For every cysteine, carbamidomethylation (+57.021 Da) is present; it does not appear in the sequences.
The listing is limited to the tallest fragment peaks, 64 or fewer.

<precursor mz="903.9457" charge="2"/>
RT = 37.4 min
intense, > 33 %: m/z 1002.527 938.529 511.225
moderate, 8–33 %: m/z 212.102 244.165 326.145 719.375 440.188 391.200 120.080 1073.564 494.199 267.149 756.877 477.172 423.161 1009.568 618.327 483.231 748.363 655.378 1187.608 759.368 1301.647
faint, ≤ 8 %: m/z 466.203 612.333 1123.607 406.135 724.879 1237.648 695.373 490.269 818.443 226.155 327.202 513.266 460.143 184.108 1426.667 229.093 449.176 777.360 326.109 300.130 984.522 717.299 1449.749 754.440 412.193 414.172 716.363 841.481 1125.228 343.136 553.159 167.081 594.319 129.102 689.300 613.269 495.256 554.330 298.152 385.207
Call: FFPNNNAPSVTGAVM(ox)PK
Match confidence: near certain
Modified residues: oxidation on M15
Chemical formula: C81H123N21O24S
Monoisotopic mass: 1805.8771 Da
Precursor mass error: -0.1 ppm
Explained intensity: 78%
Bonds covered: 11 of 16
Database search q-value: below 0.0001
Order not shown by the fragments: P3-N4, P8-S9, G12-A13, P16-K17
Peaks accounted for: 1002.527 [y10]; 938.529 [y10-CH4SO]; 511.225 [internal PNNNA]; 212.102 [internal PN]; 244.165 [y2]; 326.145 [internal PNN]; 719.375 [y7]; 440.188 [internal PNNN]; 391.200 [y3]; 120.080 [F immonium]; 1073.564 [y11]; 267.149 [a2]; 756.877 [y15 2+]; 1009.568 [y11-CH4SO]; 618.327 [y6]; 748.363 [y15-NH3 2+]; 655.378 [y7-CH4SO]; 1187.608 [y12]; 1301.647 [y13]; 1123.607 [y12-CH4SO]; 724.879 [y15-CH4SO 2+]; 1237.648 [y13-CH4SO]; 490.269 [y4]; 818.443 [y8]; 226.155 [y2-H2O]; 327.202 [y3-CH4SO]; 513.266 [internal PSVTGA]; 184.108 [internal PN-CO]; 229.093 [internal NN]; 300.130 [internal NNA]; 984.522 [y10-H2O]; 717.299 [b6-NH3]; 754.440 [y8-CH4SO]; 414.172 [internal NNNA]; 841.481 [y9-CH4SO]; 343.136 [internal NNN]; 129.102 [y1-H2O]; 554.330 [y6-CH4SO]; 385.207 [internal PSVT]

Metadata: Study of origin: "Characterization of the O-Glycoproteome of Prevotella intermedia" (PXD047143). The sample is from Prevotella intermedia ATCC 25611 = DSM 20706. Experimental condition: strain: ATCC 25611. The digest was prepared with trypsin. The peptides were measured on Orbitrap Fusion Lumos.